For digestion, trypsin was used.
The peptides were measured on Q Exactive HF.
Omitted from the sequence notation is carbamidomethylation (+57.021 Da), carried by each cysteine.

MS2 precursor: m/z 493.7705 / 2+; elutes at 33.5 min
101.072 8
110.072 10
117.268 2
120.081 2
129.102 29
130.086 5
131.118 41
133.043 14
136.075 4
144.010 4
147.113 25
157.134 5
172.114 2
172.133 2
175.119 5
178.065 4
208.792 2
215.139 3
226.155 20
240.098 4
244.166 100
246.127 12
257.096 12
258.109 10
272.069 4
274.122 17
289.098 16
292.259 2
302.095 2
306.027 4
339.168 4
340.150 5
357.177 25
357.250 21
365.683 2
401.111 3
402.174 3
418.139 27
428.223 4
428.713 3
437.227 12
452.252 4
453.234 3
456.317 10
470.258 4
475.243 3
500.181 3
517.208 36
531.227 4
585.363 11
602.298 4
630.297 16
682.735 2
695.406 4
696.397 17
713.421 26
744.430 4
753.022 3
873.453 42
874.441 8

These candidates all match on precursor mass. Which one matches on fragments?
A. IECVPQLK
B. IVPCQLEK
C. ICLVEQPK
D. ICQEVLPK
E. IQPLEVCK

It is D, ICQEVLPK. Matched b and y ions stand at 3 for A, 4 for B, 6 for C, 12 for D and 3 for E.

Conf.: 99%
Explained peaks: 147.113 y1+; 244.166 y2+; 357.250 y3+; 456.317 y4+; 585.363 y5+; 713.421 y6+; 873.453 y7+; 437.227 y7++; 274.122 b2+; 402.174 b3+; 531.227 b4+; 630.297 b5+; 129.102 y1-H2O+; 130.086 y1-NH3+; 226.155 y2-H2O+; 695.406 y6-H2O+; 696.397 y6-NH3+; 428.223 y7-H2O++; 428.713 y7-NH3++; 246.127 a2+; 602.298 a5+; 240.098 int. QE-H2O; 258.109 int. QE; 289.098 int. CQ; 339.168 int. QEV-H2O; 357.177 int. QEV; 418.139 int. CQE; 470.258 int. QEVL; 517.208 int. CQEV; 101.072 imm Q; 133.043 imm C(cam)